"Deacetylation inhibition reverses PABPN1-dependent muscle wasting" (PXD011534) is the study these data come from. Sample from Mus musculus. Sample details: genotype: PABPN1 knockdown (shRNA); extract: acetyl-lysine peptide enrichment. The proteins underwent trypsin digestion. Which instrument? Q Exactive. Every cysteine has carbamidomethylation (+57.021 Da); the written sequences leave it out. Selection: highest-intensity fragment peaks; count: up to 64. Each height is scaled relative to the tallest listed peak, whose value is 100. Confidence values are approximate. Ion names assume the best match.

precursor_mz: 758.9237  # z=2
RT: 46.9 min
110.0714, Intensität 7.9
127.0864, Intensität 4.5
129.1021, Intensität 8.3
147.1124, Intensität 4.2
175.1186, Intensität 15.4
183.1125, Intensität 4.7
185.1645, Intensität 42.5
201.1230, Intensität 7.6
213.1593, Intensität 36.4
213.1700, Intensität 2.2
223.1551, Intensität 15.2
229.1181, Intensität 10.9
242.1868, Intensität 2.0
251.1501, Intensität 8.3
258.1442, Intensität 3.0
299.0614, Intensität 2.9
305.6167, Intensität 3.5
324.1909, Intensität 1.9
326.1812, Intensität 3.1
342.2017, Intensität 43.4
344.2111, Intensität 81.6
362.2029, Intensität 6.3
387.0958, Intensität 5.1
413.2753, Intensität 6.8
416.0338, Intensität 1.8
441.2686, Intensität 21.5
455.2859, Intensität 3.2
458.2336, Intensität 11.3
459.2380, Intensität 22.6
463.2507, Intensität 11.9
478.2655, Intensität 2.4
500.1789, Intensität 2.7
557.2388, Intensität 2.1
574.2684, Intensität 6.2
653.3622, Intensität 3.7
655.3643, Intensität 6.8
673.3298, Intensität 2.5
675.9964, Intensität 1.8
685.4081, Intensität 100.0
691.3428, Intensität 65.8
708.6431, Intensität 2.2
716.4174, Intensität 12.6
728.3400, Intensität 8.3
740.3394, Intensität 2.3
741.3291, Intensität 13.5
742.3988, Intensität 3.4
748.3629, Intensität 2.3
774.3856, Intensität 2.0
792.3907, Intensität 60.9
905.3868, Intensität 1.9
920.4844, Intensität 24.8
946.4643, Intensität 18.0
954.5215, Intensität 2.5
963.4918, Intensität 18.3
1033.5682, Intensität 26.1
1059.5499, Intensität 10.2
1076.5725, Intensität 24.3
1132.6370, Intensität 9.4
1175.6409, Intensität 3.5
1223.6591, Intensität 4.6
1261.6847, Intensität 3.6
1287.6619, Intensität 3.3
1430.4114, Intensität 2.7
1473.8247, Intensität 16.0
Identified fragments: y1 +K (147.11), y3 +SQ (362.20), y4 +T (463.25), y6 +PM (691.34), y7 +T (792.39), y8 +K[+43.0058] (963.49), y9 +I (1076.57), y10 +V (1175.64), b2 +LV (213.16), b3 +E (342.20), b4 +V (441.27), y1-H2O (129.10), y2-NH3 (258.14), y6-H2O (673.33), y7-H2O (774.39), y8-NH3 (946.46), y9-NH3 (1059.55), y11-NH3 (1287.66), b3-H2O (324.19), a2 (185.16), a4 (413.28), int. VE-CO (201.12), int. VE (229.12)
Shortlist:
  LVEVIK[+43.0058]TPMTSQK	fairly confident, 90%
PTMs: carbamylation on K6
Calculated monoisotopic mass: 1515.8331 Da
Precursor mass error: -0.1 ppm
Share of listed intensity explained: 47%
Source protein: Hydroxyacyl-coenzyme A dehydrogenase, mitochondrial (Hadh, Q61425)
Location: 180-192
Organism: Mus musculus
Precursor neutral mass: 1515.833 Da
Residues whose order the peaks leave open: L1-V2, P8-M9, S11-Q12